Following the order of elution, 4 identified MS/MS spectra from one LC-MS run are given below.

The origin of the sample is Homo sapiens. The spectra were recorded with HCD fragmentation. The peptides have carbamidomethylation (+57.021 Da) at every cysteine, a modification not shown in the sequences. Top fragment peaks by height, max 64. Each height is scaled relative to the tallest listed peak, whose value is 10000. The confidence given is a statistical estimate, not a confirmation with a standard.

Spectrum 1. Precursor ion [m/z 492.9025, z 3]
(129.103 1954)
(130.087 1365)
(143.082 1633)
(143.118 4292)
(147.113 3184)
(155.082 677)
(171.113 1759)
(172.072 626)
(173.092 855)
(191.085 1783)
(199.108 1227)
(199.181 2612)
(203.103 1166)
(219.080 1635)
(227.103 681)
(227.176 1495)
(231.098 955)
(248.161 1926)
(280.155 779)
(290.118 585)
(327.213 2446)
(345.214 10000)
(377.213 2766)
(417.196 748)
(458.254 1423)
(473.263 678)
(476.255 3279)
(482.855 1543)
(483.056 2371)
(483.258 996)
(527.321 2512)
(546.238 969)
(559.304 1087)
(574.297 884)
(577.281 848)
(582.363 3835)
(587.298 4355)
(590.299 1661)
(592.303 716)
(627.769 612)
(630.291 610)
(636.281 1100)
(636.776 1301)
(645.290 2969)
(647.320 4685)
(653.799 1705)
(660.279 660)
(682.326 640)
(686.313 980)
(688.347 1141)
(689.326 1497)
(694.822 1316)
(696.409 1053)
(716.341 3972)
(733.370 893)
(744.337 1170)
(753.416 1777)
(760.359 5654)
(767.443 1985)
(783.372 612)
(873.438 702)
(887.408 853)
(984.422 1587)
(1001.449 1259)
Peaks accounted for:
147.113 y1
248.161 y2
345.214 y3
476.255 y4
590.299 y5
647.320 y6
327.213 b2
458.254 b3
587.298 b4
716.341 b5
887.408 b7
1001.449 b8
129.103 y1-H2O
130.087 y1-NH3
630.291 y6-NH3
744.337 y7-NH3
984.422 b8-NH3
559.304 a4
688.347 a5
Proposed sequence: (ac)-RKMEENGNMPTK
Certainty: 95%
Measured neutral mass: 1475.686 Da

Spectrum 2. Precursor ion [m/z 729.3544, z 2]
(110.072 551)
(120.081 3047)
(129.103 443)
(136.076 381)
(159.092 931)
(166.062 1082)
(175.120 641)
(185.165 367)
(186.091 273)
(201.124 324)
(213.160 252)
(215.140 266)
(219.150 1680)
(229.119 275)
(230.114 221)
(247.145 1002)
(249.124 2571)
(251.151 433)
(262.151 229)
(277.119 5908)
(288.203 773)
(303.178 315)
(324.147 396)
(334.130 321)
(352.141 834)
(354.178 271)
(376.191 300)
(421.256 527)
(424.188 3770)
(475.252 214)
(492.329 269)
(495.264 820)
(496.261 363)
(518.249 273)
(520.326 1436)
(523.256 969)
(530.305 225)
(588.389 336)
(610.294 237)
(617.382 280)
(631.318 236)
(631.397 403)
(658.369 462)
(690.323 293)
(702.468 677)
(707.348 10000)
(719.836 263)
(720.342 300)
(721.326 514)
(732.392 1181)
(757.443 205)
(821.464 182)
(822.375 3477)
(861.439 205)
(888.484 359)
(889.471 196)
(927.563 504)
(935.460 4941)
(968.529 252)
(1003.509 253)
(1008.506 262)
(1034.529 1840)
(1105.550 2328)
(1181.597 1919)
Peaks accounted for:
175.120 y1
262.151 y2
610.294 y5
707.348 y6
354.178 y6 2+
822.375 y7
935.460 y8
1034.529 y9
1181.597 y10
277.119 b2
424.188 b3
523.256 b4
690.323 y6-NH3
249.124 a2
495.264 a4
185.165 int VI-CO
201.124 int ID-CO
213.160 int VI
219.150 int FV-CO
229.119 int ID
247.145 int FV
376.191 int EFV
120.081 imm(F)
Proposed sequence: FEFVIDPNSFSR
Certainty: 99%
Measured neutral mass: 1456.694 Da

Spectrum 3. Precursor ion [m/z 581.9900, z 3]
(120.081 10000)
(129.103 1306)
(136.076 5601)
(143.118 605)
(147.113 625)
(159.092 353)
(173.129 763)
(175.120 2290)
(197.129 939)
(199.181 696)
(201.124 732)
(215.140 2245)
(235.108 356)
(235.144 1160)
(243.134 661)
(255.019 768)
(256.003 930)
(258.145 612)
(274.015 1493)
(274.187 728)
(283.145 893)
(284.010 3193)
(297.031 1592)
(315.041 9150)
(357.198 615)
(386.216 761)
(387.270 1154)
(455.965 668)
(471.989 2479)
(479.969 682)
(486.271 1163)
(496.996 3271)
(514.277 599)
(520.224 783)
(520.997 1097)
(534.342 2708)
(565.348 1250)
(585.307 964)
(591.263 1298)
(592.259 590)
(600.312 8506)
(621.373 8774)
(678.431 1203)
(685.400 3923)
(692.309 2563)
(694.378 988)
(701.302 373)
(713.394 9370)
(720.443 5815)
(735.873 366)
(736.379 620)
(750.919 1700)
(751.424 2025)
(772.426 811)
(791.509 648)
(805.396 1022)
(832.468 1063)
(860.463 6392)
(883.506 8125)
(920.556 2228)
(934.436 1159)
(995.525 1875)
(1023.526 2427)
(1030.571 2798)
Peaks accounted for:
175.120 y1
274.187 y2
387.270 y3
534.342 y4
621.373 y5
720.443 y6
883.506 y7
1030.571 y8
486.271 b4
600.312 b5
713.394 b6
357.198 b6 2+
860.463 b7
1023.526 b8
685.400 a6
832.468 a7
995.525 a8
173.129 int TV-CO
201.124 int TV
235.108 int SF
120.081 imm(F)
136.076 imm(Y)
Proposed sequence: RTVENIFYVSFIVR picked at isotope +1
Certainty: 90%
Measured neutral mass: 1742.948 Da (M+1 peak)

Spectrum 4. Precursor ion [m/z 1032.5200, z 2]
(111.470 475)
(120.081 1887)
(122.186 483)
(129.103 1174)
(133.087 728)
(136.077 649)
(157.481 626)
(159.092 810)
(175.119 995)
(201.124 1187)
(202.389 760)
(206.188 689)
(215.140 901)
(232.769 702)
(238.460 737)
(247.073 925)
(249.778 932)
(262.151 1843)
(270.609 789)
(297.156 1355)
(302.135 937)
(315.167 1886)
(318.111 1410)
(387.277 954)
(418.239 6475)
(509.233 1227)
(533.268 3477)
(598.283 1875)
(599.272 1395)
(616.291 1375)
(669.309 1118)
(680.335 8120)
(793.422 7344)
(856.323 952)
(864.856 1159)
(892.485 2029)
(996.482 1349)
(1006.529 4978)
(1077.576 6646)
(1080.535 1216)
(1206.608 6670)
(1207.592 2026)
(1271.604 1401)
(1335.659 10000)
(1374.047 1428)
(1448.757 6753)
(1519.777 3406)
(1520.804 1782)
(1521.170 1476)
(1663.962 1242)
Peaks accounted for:
175.119 y1
262.151 y2
418.239 y4
533.268 y5
680.335 y6
793.422 y7
892.485 y8
1006.529 y9
1077.576 y10
1206.608 y11
1335.659 y12
1448.757 y13
1519.777 y14
315.167 b3
616.291 b6
1271.604 b12
297.156 b3-H2O
598.283 b6-H2O
599.272 b6-NH3
201.124 int SL
215.140 int LT
302.135 int TEA
120.081 imm(F)
Proposed sequence: NSLTEALEEANVLFDGVSR
Certainty: 99%
Measured neutral mass: 2063.025 Da